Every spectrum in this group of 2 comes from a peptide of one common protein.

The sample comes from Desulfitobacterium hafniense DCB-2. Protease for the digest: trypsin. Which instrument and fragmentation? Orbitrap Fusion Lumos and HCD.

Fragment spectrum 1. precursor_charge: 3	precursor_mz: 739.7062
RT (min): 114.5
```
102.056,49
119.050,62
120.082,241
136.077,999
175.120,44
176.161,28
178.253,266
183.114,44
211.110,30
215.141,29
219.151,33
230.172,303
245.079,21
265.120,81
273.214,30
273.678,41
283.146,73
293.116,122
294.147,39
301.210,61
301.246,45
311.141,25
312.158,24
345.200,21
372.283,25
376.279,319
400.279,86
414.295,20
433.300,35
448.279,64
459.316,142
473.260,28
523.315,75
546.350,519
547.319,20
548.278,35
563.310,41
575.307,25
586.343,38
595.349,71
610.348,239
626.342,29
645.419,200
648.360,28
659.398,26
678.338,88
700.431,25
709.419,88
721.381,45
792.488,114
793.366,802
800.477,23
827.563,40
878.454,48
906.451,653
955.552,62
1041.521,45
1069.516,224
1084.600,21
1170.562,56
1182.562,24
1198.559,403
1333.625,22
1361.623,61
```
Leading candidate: [+229.1629]-AVM[+31.9898]DDLYEYFVSM[+15.9949]K[+229.1629]
Probability correct: 90%
Explained peaks: 136.077: imm(Y) | 793.366: b5 | 906.451: b6 | 546.350: y3-64 | 1198.559: b8 | 376.279: y1 | 230.172: cleaved tag | 120.082: imm(F) | 610.348: y3 | 1069.516: b7 | 645.419: y4-64 | 459.316: y2-64 | 293.116: int. YE | 792.488: y5-64 | 678.338: b4 | 709.419: y4 | 400.279: b2 | 265.120: int. YE-28 | 523.315: y2 | 283.146: int. YF-28 | 955.552: y6-64 | 1361.623: b9 | 301.210: b1 | 1170.562: a8 | 102.056: imm(E) | 878.454: a6 | 1041.521: a7 | 563.310: b3 | 273.214: a1 | 372.283: a2 | 311.141: int. YF | 1333.625: a9 | 1084.600: y7-64

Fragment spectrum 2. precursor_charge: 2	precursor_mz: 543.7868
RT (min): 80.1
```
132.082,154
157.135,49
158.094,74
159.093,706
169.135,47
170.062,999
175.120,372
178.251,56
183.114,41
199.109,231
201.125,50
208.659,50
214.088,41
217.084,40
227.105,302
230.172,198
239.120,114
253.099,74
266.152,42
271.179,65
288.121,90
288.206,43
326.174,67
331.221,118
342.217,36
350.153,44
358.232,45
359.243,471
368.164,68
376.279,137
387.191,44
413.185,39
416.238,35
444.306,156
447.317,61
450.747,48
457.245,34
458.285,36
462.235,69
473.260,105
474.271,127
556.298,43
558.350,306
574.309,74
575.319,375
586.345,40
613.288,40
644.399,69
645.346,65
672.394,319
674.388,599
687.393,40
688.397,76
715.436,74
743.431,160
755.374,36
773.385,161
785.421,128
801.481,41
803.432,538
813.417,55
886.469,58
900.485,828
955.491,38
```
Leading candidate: WPEVTDAIR
Probability correct: 99%
Explained peaks: 900.485: y8 | 159.093: imm(W) | 674.388: y6 | 803.432: y7 | 359.243: y3 | 575.319: y5 | 175.120: y1 | 227.105: int. PE | 199.109: int. PE-28 | 785.421: y7-18 | 474.271: y4 | 288.121: int. TDA | 158.094: y1-17 | 326.174: int. PEV | 271.179: y2-17 | 201.125: int. VT | 450.747: y8(2+) | 387.191: int. VTDA | 288.206: y2 | 183.114: int. VT-18 | 613.288: int. PEVTDA | 217.084: int. TD | 413.185: b3 | 342.217: y3-17 | 457.245: y4-17

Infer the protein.
Sulfite reductase, dissimilatory-type beta subunit (Dhaf_0253, B8G0Q2).

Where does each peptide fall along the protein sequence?
AVMDDLYEYFVSMK (142-155), WPEVTDAIR (285-293).

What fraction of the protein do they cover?
Residue count: 23 covered of 352 total (7%).